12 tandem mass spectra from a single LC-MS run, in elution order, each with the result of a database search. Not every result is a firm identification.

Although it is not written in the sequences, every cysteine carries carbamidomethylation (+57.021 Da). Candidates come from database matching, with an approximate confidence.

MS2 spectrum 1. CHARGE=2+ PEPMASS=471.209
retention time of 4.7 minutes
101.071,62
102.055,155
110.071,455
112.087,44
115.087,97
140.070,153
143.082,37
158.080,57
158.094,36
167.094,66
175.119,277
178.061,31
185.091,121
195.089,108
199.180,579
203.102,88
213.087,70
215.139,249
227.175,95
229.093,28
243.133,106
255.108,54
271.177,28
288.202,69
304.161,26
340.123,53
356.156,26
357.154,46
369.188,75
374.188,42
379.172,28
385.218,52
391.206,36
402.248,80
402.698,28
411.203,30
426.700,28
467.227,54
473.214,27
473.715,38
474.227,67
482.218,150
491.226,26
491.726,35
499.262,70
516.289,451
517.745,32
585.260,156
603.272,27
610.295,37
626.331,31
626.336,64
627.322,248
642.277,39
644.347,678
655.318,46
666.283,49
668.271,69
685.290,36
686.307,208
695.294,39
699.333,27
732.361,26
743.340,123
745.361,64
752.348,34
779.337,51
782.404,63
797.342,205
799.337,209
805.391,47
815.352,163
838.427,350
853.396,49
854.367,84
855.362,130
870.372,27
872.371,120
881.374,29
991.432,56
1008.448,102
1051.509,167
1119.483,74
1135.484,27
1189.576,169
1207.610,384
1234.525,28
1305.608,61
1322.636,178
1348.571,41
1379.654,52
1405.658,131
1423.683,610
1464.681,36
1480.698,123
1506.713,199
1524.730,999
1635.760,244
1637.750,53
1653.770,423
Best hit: unknown

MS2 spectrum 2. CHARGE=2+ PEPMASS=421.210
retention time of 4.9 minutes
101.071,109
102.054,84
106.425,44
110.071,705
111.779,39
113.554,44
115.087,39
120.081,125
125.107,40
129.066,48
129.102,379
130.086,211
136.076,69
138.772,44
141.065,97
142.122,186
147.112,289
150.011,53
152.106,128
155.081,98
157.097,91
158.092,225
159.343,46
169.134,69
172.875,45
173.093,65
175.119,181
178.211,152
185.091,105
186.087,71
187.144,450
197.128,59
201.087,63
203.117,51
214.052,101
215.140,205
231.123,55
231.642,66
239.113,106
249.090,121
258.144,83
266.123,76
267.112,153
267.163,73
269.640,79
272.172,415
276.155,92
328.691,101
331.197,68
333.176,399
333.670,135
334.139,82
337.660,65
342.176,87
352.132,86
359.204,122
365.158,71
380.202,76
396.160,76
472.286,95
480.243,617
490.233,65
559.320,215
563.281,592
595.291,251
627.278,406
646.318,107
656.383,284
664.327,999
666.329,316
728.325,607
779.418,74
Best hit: no reliable match

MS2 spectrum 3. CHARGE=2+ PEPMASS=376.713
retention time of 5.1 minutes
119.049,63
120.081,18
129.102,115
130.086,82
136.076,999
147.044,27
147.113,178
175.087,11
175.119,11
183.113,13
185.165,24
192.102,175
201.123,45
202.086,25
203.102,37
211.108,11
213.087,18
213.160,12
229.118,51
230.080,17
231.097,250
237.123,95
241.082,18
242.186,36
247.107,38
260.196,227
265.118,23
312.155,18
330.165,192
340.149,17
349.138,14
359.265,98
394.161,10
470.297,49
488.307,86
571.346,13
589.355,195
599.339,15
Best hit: not identified

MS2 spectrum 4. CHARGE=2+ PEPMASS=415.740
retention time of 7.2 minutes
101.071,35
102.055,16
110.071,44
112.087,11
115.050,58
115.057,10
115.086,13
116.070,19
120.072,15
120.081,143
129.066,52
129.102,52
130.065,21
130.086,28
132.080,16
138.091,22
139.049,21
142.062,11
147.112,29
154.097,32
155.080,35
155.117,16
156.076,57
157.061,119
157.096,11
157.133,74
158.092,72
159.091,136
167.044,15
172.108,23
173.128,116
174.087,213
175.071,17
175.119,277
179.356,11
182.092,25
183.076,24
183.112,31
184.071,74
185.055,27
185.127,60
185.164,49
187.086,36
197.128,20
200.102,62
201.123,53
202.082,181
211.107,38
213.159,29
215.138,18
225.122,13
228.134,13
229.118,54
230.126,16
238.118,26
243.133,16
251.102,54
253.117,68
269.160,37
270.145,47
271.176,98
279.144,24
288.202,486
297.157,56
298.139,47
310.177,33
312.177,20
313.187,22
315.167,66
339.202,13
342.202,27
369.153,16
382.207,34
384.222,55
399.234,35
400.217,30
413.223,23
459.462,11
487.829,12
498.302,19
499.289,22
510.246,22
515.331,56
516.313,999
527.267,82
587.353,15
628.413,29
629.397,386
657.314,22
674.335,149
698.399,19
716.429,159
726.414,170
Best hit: NSIVELR
P(correct): 0.80
Close rivals: none of these, 0.20
Ion assignments: {"y4": 516.313, "y2": 288.202, "y5": 629.397, "y1": 175.119, "a2": 174.087, "b2": 202.082, "y6": 716.429, "int(SI-CO)": 173.128, "y2-NH3": 271.176, "b2-H2O": 184.071, "y1-NH3": 158.092, "b3": 315.167, "b3-H2O": 297.157, "int(VE)": 229.118, "int(SI)": 201.123, "int(IV-CO)": 185.164, "b3-NH3": 298.139, "int(VE-H2O)": 211.107, "y3-H2O": 399.234, "int(SI-H2O)": 183.112, "y3-NH3": 400.217, "int(IV)": 213.159, "int(IVE)": 342.202, "b2-NH3": 185.055, "y4-NH3": 499.289, "y4-H2O": 498.302, "int(EL-CO)": 215.138, "E immonium": 102.055, "int(EL)": 243.133, "int(EL-H2O)": 225.122, "R-NH3 immonium": 112.087}

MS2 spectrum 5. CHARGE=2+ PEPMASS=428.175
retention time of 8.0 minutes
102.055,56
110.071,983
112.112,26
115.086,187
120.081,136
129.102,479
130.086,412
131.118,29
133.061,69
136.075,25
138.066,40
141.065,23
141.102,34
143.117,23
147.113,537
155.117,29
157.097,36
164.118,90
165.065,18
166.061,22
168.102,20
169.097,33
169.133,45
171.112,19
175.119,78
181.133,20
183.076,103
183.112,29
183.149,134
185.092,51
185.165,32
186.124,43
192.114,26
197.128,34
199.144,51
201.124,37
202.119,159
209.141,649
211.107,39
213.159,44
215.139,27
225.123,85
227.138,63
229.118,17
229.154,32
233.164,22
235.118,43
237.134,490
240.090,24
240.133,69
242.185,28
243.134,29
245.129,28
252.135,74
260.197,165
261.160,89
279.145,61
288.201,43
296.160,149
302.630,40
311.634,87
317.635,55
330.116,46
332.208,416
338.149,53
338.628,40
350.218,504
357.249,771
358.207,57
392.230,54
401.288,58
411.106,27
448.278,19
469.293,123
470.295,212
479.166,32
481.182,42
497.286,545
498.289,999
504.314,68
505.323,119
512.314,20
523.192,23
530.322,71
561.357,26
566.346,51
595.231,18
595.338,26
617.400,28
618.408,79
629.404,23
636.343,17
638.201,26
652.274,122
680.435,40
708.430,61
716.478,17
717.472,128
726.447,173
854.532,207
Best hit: unidentified

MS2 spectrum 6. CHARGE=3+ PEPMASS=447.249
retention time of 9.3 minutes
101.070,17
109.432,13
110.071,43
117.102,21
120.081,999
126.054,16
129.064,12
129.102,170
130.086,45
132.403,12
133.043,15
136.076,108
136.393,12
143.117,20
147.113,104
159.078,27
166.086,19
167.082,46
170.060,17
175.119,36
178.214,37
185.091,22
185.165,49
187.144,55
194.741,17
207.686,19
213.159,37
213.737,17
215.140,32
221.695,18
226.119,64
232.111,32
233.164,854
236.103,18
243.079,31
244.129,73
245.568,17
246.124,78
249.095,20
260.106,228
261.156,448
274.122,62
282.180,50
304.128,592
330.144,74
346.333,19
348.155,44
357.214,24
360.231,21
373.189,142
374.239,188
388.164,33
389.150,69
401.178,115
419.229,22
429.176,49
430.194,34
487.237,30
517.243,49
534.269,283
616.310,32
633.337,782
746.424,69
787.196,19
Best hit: unidentified

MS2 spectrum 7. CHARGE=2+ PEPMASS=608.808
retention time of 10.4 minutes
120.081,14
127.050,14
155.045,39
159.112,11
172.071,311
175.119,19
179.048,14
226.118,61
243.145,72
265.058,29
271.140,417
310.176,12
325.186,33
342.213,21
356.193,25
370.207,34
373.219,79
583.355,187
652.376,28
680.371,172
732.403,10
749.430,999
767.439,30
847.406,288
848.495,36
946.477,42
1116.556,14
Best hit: no confident match

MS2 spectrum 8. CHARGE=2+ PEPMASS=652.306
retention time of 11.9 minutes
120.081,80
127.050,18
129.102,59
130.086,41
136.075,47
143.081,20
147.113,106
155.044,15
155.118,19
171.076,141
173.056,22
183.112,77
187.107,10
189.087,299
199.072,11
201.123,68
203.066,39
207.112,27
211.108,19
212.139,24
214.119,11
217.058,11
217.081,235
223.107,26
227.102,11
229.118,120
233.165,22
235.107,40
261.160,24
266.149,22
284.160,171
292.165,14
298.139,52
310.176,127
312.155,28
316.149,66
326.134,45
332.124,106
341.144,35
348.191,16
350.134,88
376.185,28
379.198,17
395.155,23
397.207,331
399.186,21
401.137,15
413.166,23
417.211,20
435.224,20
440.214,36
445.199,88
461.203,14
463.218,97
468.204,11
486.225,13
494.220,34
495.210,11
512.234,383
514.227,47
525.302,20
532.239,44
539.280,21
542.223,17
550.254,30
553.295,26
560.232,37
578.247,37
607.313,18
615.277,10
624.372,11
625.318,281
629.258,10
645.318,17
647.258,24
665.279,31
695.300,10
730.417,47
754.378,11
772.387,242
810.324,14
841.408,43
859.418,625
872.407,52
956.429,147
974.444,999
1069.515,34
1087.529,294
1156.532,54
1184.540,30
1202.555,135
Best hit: none found

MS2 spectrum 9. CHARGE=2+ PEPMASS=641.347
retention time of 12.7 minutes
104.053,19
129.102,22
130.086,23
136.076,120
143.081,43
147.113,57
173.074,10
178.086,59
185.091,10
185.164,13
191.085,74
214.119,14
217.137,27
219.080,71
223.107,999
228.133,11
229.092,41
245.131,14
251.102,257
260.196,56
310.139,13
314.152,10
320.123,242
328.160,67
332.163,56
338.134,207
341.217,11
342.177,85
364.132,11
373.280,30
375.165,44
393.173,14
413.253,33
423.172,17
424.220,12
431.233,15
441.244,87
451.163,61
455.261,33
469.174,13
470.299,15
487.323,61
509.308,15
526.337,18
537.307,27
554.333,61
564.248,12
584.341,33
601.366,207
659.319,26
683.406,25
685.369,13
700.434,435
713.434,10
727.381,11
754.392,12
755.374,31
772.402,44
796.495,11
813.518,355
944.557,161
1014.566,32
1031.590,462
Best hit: unassigned

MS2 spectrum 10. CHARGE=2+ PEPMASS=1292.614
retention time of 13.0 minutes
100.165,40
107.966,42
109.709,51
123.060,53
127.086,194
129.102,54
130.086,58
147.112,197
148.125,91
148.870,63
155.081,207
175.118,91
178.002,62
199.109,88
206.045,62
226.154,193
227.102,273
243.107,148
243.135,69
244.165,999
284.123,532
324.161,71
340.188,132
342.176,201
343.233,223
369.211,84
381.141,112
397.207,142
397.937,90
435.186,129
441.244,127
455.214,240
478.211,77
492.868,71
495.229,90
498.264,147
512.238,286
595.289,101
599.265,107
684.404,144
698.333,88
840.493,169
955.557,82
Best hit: GPELDSVMNSENDELNGVNQVVPK
P(correct): 0.90
Close rivals: none found
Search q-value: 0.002
Ion assignments: {"y2": 244.165, "b3": 284.123, "b5": 512.238, "int(PE)": 227.102, "int(PELD)": 455.214, "y3": 343.233, "b2": 155.081, "int(VNQ)": 342.176, "y1": 147.112, "a2": 127.086, "y2-H2O": 226.154, "y8": 840.493, "int(NQ)": 243.107, "y6": 684.404, "b4": 397.207, "int(PEL)": 340.188, "int(VNQV)": 441.244, "b6": 599.265, "b7": 698.333, "int(PE-CO)": 199.109, "a4": 369.211, "int(EL)": 243.135, "y1-NH3": 130.086, "y1-H2O": 129.102}

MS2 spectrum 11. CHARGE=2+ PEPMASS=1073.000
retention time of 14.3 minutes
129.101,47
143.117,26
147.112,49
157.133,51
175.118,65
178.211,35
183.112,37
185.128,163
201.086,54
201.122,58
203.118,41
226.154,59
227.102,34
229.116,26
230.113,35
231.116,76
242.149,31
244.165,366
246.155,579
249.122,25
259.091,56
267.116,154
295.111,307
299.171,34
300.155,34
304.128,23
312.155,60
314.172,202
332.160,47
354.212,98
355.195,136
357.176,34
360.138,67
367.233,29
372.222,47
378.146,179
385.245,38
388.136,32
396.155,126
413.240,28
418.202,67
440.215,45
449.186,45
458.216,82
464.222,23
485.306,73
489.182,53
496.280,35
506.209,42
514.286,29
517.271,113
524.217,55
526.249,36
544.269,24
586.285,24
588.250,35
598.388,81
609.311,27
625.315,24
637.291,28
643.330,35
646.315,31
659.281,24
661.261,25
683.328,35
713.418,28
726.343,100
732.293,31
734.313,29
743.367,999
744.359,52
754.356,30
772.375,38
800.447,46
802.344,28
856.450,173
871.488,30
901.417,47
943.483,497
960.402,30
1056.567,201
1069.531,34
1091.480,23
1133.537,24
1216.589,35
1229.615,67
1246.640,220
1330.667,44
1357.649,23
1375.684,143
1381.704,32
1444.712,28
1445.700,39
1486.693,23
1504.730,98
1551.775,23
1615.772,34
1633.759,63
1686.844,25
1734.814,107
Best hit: not identified

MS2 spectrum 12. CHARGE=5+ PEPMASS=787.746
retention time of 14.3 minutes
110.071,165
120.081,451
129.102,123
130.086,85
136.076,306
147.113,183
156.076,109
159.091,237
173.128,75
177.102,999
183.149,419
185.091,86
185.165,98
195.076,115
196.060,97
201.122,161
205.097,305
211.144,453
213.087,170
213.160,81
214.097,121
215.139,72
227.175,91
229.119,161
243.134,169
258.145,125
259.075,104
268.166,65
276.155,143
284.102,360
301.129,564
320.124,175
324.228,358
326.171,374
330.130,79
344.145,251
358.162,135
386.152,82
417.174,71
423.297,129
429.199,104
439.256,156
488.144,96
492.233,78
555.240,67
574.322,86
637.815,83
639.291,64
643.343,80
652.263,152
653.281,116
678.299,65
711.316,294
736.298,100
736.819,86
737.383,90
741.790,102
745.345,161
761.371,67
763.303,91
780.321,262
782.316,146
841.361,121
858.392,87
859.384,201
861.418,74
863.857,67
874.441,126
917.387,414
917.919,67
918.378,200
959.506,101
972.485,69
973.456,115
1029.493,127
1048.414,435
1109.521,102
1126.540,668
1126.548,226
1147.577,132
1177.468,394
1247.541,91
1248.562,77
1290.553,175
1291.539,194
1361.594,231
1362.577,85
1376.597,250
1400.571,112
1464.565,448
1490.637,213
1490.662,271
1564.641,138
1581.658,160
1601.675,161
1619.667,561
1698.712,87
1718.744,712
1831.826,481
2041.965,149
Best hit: EM[Oxidation]GDGLQSAGHHMDVYASSIDDILEDEEHYADQLK
P(correct): 0.90
Close rivals: none found
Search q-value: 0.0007
Ion assignments: {"b14-H2O": 1464.565, "Y immonium": 136.076, "y11": 1376.597, "y1": 147.113, "b2-CH4SO": 213.087, "H immonium": 110.071, "y12++": 745.345, "b15-H2O++": 782.316, "y7": 874.441, "y1-H2O": 129.102, "y16++": 973.456, "b2-H2O": 259.075, "b14++": 741.790, "b5-H2O": 488.144, "y6": 737.383, "y5": 574.322, "y1-NH3": 130.086, "b16-H2O++": 863.857, "b6-CH4SO": 555.240}
Apparently also in the isolation window: GFDPLLVEEALEMHQCSEEK [z=3] - b2 205.097, y2 276.155, b3 320.124, b4 417.174, y4 492.233, b6 643.343, y5 652.263, y6 780.321, y8 1048.414, y9 1177.468, y10 1290.553, y13 1619.667, y14 1718.744, y15 1831.826, y17 2041.965

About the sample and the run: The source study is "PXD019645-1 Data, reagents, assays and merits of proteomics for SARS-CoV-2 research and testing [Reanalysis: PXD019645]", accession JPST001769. The data also served to build spectral libraries for DIA and PRM assays of SARS-CoV-2 proteins. The digest was prepared with trypsin. The instrument was Orbitrap Fusion Lumos.